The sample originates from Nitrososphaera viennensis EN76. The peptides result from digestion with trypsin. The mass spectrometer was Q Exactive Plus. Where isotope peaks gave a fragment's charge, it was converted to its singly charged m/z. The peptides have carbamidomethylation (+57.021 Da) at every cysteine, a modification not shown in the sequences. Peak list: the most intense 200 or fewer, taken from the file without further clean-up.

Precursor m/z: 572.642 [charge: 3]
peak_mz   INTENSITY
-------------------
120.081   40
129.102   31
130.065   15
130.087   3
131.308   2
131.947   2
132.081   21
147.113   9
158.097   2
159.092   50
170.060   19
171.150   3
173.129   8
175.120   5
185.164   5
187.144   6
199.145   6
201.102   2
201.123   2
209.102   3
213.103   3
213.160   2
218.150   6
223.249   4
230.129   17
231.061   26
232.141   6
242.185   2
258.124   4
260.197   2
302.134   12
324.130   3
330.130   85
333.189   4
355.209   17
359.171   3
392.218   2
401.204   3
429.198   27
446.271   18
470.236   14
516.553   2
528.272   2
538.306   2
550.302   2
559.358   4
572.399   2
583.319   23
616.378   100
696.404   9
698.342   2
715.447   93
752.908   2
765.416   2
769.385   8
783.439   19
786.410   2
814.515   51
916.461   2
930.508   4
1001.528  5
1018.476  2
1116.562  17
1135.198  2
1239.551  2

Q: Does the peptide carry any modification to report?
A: None to report.

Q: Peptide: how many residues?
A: 15 residues long.

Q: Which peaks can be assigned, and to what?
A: y1 (147.113), y2 (218.150), y3 (355.209), y4 (470.236), y5 (583.319), y6 (696.404), y7 (783.439), y7^2 (392.218), y8 (930.508), y9 (1001.528), y10 (1116.562), y14^2 (765.416), b2 (258.124), b3 (359.171), b7 (786.410), y1-H2O (129.102), y1-NH3 (130.087), y2-NH3 (201.123), b6-NH3 (698.342), b7-NH3 (769.385), b8-NH3 (916.461), a2 (230.129), DHA internal (324.130), Imm-F (120.081), Imm-W (159.092)

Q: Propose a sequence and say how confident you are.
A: {"WATLKDAFSLLDHAK": "99%"}

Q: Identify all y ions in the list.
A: y1, y2, y3, y4, y5, y6, y7, y8, y9, y10 and y14.

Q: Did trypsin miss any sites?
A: Cleavage was missed after K5, for a total of 1.

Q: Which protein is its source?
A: Bis(5'-nucleosyl)-tetraphosphatase [asymmetrical] (NVIE_007940, A0A060HEB5), residues 121 to 135.